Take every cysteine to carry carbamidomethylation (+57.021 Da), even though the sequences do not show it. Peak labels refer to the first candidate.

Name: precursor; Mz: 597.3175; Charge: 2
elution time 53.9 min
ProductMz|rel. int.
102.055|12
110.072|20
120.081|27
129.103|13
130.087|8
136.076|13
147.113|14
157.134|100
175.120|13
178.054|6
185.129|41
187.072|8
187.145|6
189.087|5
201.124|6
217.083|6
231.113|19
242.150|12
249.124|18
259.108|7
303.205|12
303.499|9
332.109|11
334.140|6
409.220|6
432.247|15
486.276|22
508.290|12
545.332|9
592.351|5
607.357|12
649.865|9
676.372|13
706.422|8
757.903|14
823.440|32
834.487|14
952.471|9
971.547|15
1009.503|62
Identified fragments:
- y1 +K, 147.113
- y3 +GV, 303.205
- y4 +E, 432.247
- y5 +I, 545.332
- y6 +M, 676.372
- y7 +F, 823.440
- y9 +GE, 1009.503
- b2 +AL, 185.129
- b3 +G, 242.150
- y1-18, 129.103
- y1-17, 130.087
- a2, 157.134
- internal GE, 187.072
- internal GEF, 334.140
- imm E, 102.055
- imm F, 120.081
Candidates, best first:
1. ALGEFMIEGVK | high, 99%
Elemental formula: C54H88N12O16S
Theoretical neutral mass: 1192.6162 Da
Precursor mass error: +3.6 ppm
Backbone bonds with an ion: 8 of 10
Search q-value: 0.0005
Source protein: Biotin carboxylase (accC, A0ABT6TEU1)
Residues the ladder does not order: A1-L2, G9-V10

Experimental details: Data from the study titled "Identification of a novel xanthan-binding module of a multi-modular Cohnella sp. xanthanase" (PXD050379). The sample comes from Cohnella sp. Sample conditions: strain: 56 VKM B-36720; genome: JAZDQE000000000; material: culture supernatant (secretome); extract: in-gel tryptic digest. Cleaved with trypsin. Fragmentation: HCD; instrument: Q Exactive HF.